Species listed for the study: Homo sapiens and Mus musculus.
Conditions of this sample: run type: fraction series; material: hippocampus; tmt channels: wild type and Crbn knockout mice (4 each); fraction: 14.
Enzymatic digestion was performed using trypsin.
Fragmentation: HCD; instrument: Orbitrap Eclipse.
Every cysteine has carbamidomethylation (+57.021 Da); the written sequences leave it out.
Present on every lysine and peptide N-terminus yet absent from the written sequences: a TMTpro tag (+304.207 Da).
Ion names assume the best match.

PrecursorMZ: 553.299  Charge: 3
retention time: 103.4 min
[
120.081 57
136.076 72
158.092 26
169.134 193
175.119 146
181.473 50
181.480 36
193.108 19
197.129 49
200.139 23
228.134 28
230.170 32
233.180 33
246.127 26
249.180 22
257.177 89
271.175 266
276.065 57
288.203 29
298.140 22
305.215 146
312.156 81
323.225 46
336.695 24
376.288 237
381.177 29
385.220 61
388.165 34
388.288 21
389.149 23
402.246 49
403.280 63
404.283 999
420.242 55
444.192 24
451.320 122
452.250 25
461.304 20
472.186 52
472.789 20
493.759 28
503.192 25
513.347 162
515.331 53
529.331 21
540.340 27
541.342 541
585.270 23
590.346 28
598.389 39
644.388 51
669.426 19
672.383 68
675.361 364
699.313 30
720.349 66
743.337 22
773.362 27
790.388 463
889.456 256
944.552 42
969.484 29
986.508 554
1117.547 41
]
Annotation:
ion	m/z
y1 +R	175.12
y2 +I	288.20
y3 +N	402.25
y4 +I	515.33
y5 +C	675.36
y6 +D	790.39
y7 +V	889.46
y8 +P	986.51
y8^2	493.76
y9 +M	1117.55
b1 +V	404.28
b2 +H	541.34
b2^2	271.18
b3 +M	672.38
b3^2	336.70
b4^2 +P	385.22
y1-17	158.09
y6-17	773.36
y8-17	969.48
a1	376.29
a2	513.35
a3	644.39
internal PV-28	169.13
internal PV	197.13
internal IN-28	200.14
internal IN	228.13
internal DC	276.07
internal PVD	312.16
internal CIN	388.17
internal DCI	389.15
internal PVDC	472.19
internal DCIN	503.19
internal PVDCI	585.27
internal PVDCIN	699.31
whole tag	305.22
Rank 1: VHMPVDCINIR
How sure: 0.99
Runners-up: none
Mods: only the fixed ones | Elemental formula: C65[13C]7H121N19[15N]2O19S2 | Intensity explained: 82% | Protein match: Pleckstrin homology domain-containing family B member 2 (Plekhb2, Q9QZC7) | Protein positions: 47-57 | Organism: Mus musculus